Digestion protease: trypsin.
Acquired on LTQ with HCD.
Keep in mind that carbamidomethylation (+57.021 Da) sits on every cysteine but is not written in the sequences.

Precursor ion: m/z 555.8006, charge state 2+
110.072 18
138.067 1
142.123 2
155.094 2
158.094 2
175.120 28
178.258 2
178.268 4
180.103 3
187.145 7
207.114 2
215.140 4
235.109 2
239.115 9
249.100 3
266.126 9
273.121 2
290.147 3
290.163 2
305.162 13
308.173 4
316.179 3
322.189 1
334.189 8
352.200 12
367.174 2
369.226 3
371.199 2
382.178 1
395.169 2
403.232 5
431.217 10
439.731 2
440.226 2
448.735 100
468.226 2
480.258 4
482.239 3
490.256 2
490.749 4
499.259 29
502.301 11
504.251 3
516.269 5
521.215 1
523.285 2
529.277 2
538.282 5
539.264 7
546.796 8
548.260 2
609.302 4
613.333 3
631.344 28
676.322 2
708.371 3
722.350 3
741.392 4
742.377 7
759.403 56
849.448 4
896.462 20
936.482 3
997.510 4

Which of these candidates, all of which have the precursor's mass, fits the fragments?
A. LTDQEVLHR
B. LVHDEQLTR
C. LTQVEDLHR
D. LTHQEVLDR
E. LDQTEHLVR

Option D. How many b and y ions does each candidate match? 7 for A, 5 for B, 7 for C, 17 for D and 4 for E.

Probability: 0.99
Interpreted peaks: [(110.072, "H immonium"), (158.094, "y1-NH3"), (175.120, "y1"), (187.145, "a2"), (215.140, "b2"), (239.115, "int(TH)"), (266.126, "int(HQ)"), (273.121, "y2-NH3"), (290.147, "y2"), (316.179, "y5²⁺"), (334.189, "b3-H2O"), (352.200, "b3"), (367.174, "int(THQ)"), (371.199, "y6-H2O²⁺"), (395.169, "int(HQE)"), (403.232, "y3"), (439.731, "y7-H2O²⁺"), (440.226, "y7-NH3²⁺"), (448.735, "y7²⁺"), (480.258, "b4"), (490.256, "y8-H2O²⁺"), (490.749, "y8-NH3²⁺"), (499.259, "y8²⁺"), (502.301, "y4"), (546.796, "prec-H2O²⁺"), (609.302, "b5"), (613.333, "y5-H2O"), (631.344, "y5"), (708.371, "b6"), (741.392, "y6-H2O"), (742.377, "y6-NH3"), (759.403, "y6"), (896.462, "y7"), (936.482, "b8"), (997.510, "y8")]